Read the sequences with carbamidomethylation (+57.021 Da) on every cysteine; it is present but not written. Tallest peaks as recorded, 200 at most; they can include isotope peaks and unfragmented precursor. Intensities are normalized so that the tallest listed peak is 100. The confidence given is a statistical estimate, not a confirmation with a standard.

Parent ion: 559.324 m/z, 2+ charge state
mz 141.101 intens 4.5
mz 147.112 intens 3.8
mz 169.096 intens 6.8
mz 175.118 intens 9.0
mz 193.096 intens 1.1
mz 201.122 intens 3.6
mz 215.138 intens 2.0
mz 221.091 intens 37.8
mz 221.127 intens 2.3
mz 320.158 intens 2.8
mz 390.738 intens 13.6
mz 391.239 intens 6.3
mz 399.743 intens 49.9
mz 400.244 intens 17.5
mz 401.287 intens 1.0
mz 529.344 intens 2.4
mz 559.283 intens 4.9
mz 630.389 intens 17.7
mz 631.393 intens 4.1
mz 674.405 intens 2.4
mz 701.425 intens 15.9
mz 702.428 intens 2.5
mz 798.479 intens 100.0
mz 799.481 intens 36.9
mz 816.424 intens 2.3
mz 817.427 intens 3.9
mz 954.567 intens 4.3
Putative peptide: YGVPATQILR, probability 0.99
Calculated mass: 1116.6291 Da | Measured neutral mass: 1116.633 Da | Order taken from the database: none
Annotation: 141.101 -> int. PA-CO; 169.096 -> int. PA; 175.118 -> y1; 193.096 -> a2; 221.091 -> b2; 320.158 -> b3; 390.738 -> y7-H2O(2+); 391.239 -> y7-H2O(2+) isotope; 399.743 -> y7(2+); 400.244 -> y7(2+) isotope; 401.287 -> y3; 529.344 -> y4; 630.389 -> y5; 631.393 -> y5 isotope; 701.425 -> y6; 702.428 -> y6 isotope; 798.479 -> y7; 799.481 -> y7 isotope; 954.567 -> y9

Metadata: The proteins underwent trypsin digestion. Measured on Q Exactive.